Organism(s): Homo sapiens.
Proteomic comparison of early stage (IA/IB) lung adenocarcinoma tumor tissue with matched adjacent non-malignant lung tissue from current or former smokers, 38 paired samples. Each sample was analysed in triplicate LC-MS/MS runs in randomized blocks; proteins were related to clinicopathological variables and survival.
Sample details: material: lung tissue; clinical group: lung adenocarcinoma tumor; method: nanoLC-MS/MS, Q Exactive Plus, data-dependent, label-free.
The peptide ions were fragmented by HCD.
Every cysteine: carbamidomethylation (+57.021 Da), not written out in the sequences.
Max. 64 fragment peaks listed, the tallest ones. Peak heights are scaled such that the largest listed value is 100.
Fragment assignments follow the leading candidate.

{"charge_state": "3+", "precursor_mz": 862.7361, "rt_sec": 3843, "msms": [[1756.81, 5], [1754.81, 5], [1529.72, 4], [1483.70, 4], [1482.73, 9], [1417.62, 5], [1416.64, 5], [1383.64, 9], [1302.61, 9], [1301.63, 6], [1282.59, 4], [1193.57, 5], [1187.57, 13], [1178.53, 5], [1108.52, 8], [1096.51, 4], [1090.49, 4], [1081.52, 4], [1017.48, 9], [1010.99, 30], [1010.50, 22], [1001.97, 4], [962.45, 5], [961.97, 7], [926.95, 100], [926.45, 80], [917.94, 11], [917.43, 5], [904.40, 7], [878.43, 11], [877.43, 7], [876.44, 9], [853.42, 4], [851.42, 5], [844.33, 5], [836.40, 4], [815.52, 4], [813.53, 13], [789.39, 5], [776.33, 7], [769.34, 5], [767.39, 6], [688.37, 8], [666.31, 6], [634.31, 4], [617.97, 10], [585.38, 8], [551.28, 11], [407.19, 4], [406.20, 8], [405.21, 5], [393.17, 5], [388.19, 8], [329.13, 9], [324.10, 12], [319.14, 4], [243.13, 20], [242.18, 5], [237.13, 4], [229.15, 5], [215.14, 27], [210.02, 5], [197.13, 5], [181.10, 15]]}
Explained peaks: 926.95 = y16²⁺, 1010.99 = y18²⁺, 215.14 = a2, 243.13 = b2, 1187.57 = y10, 324.10 = int(YC), 878.43 = y15²⁺, 917.94 = y16-H2O²⁺, 551.28 = int(PPQID), 1017.48 = y8, 329.13 = int(CPA), 1302.61 = y11, 388.19 = b3-H2O, 406.20 = b3, 776.33 = y6, 904.40 = y7, 666.31 = int(PPQIDN(deam)), 962.45 = y17²⁺, 1417.62 = y12, 1001.97 = y18-H2O²⁺, 319.14 = y2
Ranked matches: {"EIYCPAPPQIDN(deam)GIIQGERDHY": "80%", "EIYCPAPPQ(deam)IDNGIIQGERDHY": "10%", "EIYCPAPPQIDNGIIQGERDHY as its M+1 isotope": "5%"}